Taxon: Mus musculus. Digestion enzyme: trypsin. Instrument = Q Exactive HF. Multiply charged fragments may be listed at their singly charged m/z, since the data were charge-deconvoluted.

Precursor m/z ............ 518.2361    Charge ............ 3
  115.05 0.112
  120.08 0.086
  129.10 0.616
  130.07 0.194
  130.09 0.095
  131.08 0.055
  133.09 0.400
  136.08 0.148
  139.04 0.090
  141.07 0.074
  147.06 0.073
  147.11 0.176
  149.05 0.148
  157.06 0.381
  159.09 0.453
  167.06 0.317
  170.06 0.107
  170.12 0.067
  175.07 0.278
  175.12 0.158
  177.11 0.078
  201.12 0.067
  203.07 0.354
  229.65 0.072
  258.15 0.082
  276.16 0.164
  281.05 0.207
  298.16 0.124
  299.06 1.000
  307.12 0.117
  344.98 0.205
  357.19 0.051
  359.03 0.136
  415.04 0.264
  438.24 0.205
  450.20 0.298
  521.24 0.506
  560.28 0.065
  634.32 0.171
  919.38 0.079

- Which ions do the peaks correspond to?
  y1 +K (147.11), y2 +E (276.16), y3 +C[+71.0371] (450.20), y4 +A (521.24), y5 +L (634.32), b2 +SD (203.07), b8 (919.38), y1-H2O (129.10), y1-NH3 (130.09), y2-H2O (258.15), a2 (175.07), imm(W) (159.09)

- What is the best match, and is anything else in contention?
  SDWKADTDLAC[+71.0371]EK
Confidence: 90%